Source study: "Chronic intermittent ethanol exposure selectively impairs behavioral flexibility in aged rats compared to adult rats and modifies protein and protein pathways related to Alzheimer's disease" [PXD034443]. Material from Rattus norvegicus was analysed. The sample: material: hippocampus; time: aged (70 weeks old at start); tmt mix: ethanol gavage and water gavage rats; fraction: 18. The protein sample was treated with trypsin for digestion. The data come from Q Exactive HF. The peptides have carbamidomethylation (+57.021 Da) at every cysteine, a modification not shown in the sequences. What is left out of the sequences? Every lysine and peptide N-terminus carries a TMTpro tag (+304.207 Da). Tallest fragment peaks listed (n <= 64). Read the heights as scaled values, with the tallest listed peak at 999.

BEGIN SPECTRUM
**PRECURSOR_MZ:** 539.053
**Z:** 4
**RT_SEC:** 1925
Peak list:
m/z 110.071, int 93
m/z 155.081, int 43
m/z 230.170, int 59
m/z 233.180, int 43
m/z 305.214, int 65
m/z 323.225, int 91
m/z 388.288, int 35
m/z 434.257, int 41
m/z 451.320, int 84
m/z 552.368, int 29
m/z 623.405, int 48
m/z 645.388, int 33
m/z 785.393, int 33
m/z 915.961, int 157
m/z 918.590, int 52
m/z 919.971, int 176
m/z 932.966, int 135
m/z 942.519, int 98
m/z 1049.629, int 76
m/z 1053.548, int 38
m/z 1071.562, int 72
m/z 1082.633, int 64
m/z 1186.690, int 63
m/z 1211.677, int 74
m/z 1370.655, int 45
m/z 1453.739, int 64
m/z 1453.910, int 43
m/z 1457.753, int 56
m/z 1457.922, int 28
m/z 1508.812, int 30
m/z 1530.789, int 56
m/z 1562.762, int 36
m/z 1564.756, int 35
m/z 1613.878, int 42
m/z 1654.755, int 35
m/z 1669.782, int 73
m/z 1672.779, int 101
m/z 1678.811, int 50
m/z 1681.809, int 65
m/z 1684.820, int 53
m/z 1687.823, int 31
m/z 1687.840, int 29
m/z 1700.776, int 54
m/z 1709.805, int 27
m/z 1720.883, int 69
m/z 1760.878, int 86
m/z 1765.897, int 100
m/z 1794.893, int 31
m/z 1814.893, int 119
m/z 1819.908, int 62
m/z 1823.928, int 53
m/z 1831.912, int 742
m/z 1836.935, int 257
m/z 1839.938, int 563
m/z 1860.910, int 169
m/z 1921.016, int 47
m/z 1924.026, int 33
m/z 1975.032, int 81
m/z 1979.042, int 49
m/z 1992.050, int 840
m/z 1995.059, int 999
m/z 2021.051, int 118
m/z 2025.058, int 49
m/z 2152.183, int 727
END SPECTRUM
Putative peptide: ESKEEAPEATK with a sodium ion in place of a proton (+21.982 Da); the site is not settled
Match confidence: 0.40
Not ruled out: other (prob. 0.60)
Measured neutral mass: 2152.183 Da
Peak labels: y6 (942.519), y1 (451.320), b5 (1211.677), y7 (1071.562), cleaved tag (305.214), b4 (1082.633), b8 (1530.789), y3 (623.405), b1 (434.257), y7-H2O (1053.548), y2 (552.368)